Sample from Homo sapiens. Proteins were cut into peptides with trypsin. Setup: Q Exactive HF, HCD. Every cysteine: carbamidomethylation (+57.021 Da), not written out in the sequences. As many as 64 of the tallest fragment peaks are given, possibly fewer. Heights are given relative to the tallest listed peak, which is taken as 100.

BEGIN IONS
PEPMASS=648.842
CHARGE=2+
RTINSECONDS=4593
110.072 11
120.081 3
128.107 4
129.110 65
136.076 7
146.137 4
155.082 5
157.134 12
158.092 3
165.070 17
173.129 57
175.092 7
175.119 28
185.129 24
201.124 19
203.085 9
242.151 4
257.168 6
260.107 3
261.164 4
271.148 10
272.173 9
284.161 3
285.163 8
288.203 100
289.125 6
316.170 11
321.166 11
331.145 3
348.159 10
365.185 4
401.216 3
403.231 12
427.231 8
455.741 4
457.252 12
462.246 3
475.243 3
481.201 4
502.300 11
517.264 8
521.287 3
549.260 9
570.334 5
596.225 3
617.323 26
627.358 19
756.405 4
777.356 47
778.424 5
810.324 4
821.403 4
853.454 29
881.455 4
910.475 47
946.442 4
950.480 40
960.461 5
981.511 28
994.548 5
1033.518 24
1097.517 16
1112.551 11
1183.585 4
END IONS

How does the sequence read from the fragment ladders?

The precursor has m/z 648.842 and charge 2+, which gives a neutral mass of 1295.669 Da.

Take water plus a proton (19.018) as the start and read the y series from the C-terminus:
y1 175.119: +156.101 = R
y2 272.173: +97.054 = P
y4 457.252: +185.079 = a gap consistent with A + N, or G + Q
y5 570.334: +113.082 = L/I
y6 627.358: +57.024 = G
y7 756.405: +129.047 = E
y8 853.454: +97.049 = P
y9 910.475: +57.021 = G
y10 981.511: +71.036 = A
y11 1112.551: +131.040 = M
y12 1183.585: +71.034 = A
Spacing between the final y ion and MH+: 113.09 = L/I

b series, reading in from the N-terminus, initial value a proton (1.007):
b2 185.129: +184.122 = a gap consistent with A + L/I
b3 316.170: +131.041 = M

What the steps support is LAMAGPEGL(185.079 Da)PR; they leave the rest open. Each L may be isoleucine.

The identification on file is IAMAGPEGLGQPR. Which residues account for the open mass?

Gap 185.079 -> GQ (185.080)
The whole peptide comes to 1295.666 Da, against 1295.669 measured.

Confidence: 99%
Ion assignments:
- y9+, 910.475
- y8+, 853.454
- y1+, 175.119
- y10+, 981.511
- b2+, 185.129
- y6+, 627.358
- a2+, 157.134
- y4+, 457.252
- b3+, 316.170
- y11+, 1112.551
- y2+, 272.173
- y8++, 427.231
- y5+, 570.334
- y9++, 455.741
- y12+, 1183.585
- y7+, 756.405
- internal-AMAG, 331.145
- y1-NH3+, 158.092
- internal-MAG, 260.107